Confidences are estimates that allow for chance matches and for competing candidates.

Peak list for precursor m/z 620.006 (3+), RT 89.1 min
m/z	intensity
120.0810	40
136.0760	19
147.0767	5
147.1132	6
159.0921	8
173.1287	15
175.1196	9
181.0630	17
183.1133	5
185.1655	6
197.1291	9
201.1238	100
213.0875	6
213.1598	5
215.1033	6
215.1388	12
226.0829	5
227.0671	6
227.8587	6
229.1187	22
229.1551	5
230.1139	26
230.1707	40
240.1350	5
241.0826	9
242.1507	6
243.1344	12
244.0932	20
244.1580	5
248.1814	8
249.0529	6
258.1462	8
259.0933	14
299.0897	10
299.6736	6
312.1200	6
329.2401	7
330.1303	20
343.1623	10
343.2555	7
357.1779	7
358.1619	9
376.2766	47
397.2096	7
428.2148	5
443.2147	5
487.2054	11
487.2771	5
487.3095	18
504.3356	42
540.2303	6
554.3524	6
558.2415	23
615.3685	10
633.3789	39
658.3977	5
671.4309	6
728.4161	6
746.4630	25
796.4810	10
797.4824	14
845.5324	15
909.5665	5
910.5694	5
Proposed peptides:
* DIEEAIQDVVLEQK[+229.1629], high, 99%
PTMs: a TMT 6/10/11-plex tag on K14
Calculated mass: 1856.9934 Da
Bond coverage: 9 of 13
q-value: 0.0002
Order not shown by the fragments: D1-I2, I6-V9
Labelled peaks: internal-VL-CO at 185.1655, a2 at 201.1238, internal-VL at 213.1598, internal-DV at 215.1033, internal-IE-CO at 215.1388, b2 at 229.1187, tag ion at 230.1707, internal-EE-H2O at 241.0826, internal-IQ at 242.1507, internal-IE at 243.1344, internal-QD at 244.0932, y2-NH3^2+ at 244.1580, internal-EE at 259.0933, internal-EEA-H2O at 312.1200, internal-EEA at 330.1303, internal-QDV at 343.1623, internal-IQD at 357.1779, b3 at 358.1619, y1 at 376.2766, internal-AIQD at 428.2148, internal-IEEA at 443.2147, b4 at 487.2054, y2-NH3 at 487.3095, y2 at 504.3356, b5-H2O at 540.2303, b5 at 558.2415, y3-H2O at 615.3685, y3 at 633.3789, y4 at 746.4630, y5 at 845.5324

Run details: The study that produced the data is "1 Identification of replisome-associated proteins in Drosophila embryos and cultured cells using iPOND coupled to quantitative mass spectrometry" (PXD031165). Organism of origin: Drosophila melanogaster. The sample: extract: iPOND streptavidin pull-down of EdU-labelled nascent chromatin; multiplexed conditions: EdU pulse and thymidine chase replicates. Protease: trypsin. Ion dissociation was performed by HCD.